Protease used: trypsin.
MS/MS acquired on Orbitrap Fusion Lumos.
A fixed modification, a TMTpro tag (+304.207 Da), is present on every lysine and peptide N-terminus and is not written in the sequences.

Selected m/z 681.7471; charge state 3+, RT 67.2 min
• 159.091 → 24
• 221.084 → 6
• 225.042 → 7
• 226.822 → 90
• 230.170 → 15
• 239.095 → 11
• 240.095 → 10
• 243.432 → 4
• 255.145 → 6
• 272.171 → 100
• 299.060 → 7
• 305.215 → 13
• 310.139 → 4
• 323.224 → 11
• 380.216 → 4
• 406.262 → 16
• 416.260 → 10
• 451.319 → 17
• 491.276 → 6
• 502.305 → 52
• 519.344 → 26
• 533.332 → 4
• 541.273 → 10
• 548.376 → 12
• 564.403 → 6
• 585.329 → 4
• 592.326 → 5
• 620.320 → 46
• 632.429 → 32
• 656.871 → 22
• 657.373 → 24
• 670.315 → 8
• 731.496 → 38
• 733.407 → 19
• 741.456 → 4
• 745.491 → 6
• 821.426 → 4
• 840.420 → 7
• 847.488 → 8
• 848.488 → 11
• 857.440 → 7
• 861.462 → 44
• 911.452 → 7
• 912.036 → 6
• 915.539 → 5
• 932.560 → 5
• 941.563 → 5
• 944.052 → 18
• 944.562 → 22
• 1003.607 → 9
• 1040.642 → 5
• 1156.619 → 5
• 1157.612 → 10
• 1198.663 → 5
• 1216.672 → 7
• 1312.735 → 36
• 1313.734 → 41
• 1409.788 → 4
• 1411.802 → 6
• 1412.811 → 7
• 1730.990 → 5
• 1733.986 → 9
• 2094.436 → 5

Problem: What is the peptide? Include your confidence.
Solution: TLIVPPDAPMRPK
Reliability: very strong, 99%

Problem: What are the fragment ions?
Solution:
451.319,y1
548.376,y2
932.560,y5
1003.607,y6
502.305,y6^2+
1312.735,y9
656.871,y9^2+
1411.802,y10
406.262,b1
519.344,b2
632.429,b3
731.496,b4
915.539,y5-NH3
1198.663,y8-NH3
310.139,int PPD
305.215,whole tag
657.373,y9^2+ isotope
1313.734,y9 isotope
1412.811,y10 isotope